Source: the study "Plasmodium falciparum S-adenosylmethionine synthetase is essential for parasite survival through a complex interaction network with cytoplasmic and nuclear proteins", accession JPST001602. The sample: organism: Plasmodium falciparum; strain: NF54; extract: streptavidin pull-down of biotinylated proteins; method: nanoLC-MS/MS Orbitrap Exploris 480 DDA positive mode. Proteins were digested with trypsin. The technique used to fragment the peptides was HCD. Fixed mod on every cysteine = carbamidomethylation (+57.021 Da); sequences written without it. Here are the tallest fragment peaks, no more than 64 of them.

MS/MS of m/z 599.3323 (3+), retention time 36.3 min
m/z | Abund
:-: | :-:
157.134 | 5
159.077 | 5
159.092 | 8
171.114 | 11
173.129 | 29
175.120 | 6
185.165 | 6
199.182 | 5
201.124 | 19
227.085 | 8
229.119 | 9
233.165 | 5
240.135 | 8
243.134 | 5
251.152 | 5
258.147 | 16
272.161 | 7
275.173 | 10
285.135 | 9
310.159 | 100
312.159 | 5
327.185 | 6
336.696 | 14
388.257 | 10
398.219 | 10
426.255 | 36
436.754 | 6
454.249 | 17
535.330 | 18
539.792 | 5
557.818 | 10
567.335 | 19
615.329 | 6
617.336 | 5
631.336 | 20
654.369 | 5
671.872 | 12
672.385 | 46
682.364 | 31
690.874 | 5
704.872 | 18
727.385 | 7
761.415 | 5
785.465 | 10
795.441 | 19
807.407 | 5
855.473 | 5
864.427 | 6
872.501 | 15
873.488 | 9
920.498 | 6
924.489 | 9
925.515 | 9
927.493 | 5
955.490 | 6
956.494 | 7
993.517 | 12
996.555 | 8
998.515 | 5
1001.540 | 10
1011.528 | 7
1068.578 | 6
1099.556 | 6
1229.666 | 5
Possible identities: not identified
Neutral mass: 1794.975 Da